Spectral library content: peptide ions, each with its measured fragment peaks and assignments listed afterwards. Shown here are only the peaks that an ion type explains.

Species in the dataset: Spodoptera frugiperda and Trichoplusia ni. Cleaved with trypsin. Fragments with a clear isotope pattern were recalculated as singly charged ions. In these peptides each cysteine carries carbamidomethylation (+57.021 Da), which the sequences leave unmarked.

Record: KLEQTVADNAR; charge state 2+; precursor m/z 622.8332
(360.199, 27)(y3) (546.268, 23)(y5) (874.435, 22)(y8) (1003.473, 100)(y9) (1116.569, 26)(y10)
Est. probability: 99%

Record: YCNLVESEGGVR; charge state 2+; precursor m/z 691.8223
(136.076, 32)(imm(Y)) (175.119, 6)(y1) (275.079, 7)(int. CN) (324.102, 39)(b2) (388.165, 6)(int. CNL) (388.230, 6)(y4) (438.143, 28)(b3) (604.307, 38)(y6)
(733.351, 91)(y7) (832.413, 96)(y8) (945.503, 30)(y9) (1059.543, 100)(y10)
Est. probability: 99%